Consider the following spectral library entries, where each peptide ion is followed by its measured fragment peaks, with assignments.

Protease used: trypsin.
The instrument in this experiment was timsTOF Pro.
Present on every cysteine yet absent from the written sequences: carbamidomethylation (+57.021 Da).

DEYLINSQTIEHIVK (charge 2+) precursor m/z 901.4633
278.145 13
358.160 13
362.241 12
386.146 11
408.138 100 b3+
409.134 26
411.134 10
456.180 12
481.236 14 int. TIEH
496.319 54 y4+
500.250 13
521.220 85 b4+
522.214 13
523.224 23
585.810 21
594.307 12
618.253 13
625.354 32 y5+
627.366 10
634.304 78 b5+
635.298 12
639.409 17
641.356 32 y11++
641.852 34 y11++ isotope
657.340 15
686.349 22
697.902 15 y12++
698.395 13
718.362 12
723.407 10
730.327 11 b6-H2O+
731.331 18
738.443 22 y6+
740.440 10
742.386 17
748.331 11
760.665 12
764.396 13
770.413 14
779.411 11
779.428 10 y13++
781.434 12
803.441 14
826.386 11
839.491 24 y7+
841.489 24
849.431 11
875.076 23
892.947 41 parent-NH3++
906.535 11
963.372 13
968.550 14
1026.546 12
1054.578 33 y9+
1064.475 11 b9+
1078.497 24
1152.603 17
1168.624 56 y10+
1169.642 26
1170.600 12
1170.620 27
1179.552 11
1281.699 61 y11+
1427.638 10
Reliability: 99%

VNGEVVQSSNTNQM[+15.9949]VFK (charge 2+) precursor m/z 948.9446
313.175 30
315.106 22
383.149 37 b4-NH3+
387.087 26
389.154 26
393.243 22 y3+
464.088 25
471.253 31
473.260 21
482.238 23
494.235 24
499.239 45 y8++
513.220 23
564.207 25
581.282 100 b6-NH3+
588.252 29
598.312 29
598.327 28 b6+
605.340 23
627.307 36
700.331 30
709.351 69 b7-NH3+
711.810 25
726.353 22
726.381 26 b7+
765.349 23 y6-NH3+
767.393 23
778.364 23
781.135 23
782.384 22 y6+
785.381 27
795.368 56
803.364 34
813.387 36
813.405 24 b8+
842.393 23 y15++
842.901 45 y15++ isotope
889.332 26
926.955 29
928.899 25
931.950 28
932.396 52
939.391 22
939.450 23
939.944 71 parent-H2O++
940.888 26
941.367 26
941.394 50
941.734 22
941.925 36
950.970 22
950.986 54
951.417 31
951.436 100
957.434 23
1038.422 24
1084.491 26 y9+
1085.512 39
1090.514 22
1172.544 33
1192.351 21
1218.586 26
1299.588 31 y11+
1398.663 24 y12+
Reliability: 99%